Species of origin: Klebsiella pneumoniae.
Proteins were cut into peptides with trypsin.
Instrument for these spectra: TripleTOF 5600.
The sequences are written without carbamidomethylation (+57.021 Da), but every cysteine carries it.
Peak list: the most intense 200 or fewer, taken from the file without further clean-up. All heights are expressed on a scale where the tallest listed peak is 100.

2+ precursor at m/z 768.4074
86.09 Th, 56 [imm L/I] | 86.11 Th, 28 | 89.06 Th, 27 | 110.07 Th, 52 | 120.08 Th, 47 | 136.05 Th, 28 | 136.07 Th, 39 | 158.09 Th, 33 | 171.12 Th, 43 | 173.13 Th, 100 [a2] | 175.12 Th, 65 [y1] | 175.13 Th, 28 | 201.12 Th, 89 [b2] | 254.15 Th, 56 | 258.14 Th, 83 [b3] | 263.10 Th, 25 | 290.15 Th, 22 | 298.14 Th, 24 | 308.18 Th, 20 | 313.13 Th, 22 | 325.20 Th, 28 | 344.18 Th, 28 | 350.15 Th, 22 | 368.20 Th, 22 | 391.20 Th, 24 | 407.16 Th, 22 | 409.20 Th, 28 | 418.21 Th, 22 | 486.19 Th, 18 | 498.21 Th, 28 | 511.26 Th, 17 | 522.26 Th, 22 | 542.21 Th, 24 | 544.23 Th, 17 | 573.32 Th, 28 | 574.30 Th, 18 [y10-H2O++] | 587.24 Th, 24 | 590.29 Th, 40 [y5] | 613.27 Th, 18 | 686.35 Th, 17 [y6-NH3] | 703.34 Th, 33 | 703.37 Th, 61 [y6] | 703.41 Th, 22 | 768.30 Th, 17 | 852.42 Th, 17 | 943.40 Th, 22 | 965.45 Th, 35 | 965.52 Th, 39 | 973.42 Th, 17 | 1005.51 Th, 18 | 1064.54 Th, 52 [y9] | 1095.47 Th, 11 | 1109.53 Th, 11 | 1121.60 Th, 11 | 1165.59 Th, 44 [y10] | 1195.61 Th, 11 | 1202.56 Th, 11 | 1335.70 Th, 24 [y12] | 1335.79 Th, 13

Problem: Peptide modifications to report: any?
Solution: No, nothing to report.

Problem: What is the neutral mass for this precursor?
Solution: A neutral mass of 1534.800 Da follows from (m/z − 1.00728) × 2.

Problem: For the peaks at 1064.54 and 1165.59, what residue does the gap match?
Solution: The separation is 101.05, consistent with threonine (T) at residue mass 101.05.

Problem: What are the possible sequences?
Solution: SLGITVFDLNSVDR
Reliability: high
Other contenders: none found

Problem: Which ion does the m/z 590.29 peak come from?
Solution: It is y5 at m/z 590.29: the last 5 residues (NSVDR), charge 1+.